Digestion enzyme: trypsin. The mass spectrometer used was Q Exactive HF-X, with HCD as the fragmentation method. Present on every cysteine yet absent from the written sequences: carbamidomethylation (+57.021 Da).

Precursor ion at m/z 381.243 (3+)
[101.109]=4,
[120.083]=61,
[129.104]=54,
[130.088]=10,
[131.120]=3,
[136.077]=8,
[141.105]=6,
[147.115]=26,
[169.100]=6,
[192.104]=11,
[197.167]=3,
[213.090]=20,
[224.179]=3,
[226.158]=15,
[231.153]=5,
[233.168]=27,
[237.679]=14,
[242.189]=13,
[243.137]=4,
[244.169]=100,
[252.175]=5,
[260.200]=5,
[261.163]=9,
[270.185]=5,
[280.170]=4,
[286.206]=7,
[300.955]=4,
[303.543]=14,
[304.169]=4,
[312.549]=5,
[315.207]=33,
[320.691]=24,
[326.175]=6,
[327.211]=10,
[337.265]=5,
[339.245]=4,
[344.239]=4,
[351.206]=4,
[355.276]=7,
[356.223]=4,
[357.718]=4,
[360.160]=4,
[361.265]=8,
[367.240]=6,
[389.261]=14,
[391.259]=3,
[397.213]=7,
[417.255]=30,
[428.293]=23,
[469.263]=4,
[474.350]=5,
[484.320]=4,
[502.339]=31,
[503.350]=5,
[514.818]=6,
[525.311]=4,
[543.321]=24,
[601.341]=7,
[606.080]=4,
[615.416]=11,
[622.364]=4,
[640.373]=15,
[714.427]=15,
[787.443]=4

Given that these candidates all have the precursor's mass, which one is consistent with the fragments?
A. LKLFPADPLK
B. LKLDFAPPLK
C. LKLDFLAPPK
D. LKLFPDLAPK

Choice D, LKLFPDLAPK. The b and y ion matches total 10 for A, 6 for B, 6 for C and 13 for D.

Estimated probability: 0.99
Peak annotations: {"y1": 147.115, "y2": 244.169, "y3": 315.207, "y4": 428.293, "y5": 543.321, "y6": 640.373, "y6^2": 320.691, "y7": 787.443, "y9^2": 514.818, "b2": 242.189, "b3": 355.276, "b6": 714.427, "b6^2": 357.718, "y1-18": 129.104, "y1-17": 130.088, "y2-18": 226.158, "y5-18": 525.311, "y6-18": 622.364, "b2-18": 224.179, "b3-18": 337.265, "internal AP-28": 141.105, "internal AP": 169.100, "internal PD": 213.090, "internal LF-28": 233.168, "internal LF": 261.163, "internal PDL": 326.175, "internal FPD": 360.160, "internal KLF": 389.261, "internal PDLA": 397.213, "imm. K": 101.109, "imm. F": 120.083}